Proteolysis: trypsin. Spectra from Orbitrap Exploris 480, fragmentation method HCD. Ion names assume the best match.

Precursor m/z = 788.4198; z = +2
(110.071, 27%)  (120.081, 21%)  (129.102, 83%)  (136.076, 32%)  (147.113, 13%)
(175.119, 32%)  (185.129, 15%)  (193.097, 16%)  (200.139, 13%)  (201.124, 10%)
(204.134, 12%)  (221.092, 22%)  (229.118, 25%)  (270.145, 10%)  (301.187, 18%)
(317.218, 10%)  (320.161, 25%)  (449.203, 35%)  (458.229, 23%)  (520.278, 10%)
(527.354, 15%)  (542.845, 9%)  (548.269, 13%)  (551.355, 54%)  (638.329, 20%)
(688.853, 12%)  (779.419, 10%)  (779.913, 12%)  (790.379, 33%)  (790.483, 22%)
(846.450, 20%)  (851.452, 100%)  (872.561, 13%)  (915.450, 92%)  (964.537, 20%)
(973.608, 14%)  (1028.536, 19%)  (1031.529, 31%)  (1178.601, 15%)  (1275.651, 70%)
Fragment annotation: 120.081 F immonium, 175.119 y(1), 200.139 b(2), 270.145 internal-ATP, 301.187 b(3), 638.329 y(11) 2+, 688.853 y(12) 2+, 779.419 prec-H2O 2+, 779.913 prec-NH3 2+, 846.450 y(7), 1031.529 y(9), 1178.601 y(10), 1275.651 y(11)
Proposed sequence: KATPFGQGLEVIC(+57.02)R - 0.90
Intensity explained: 27% | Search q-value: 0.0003 | Neutral mass: 1574.825 Da | Stretches of unproven order: K1-A2, G6-Q7, G8-C13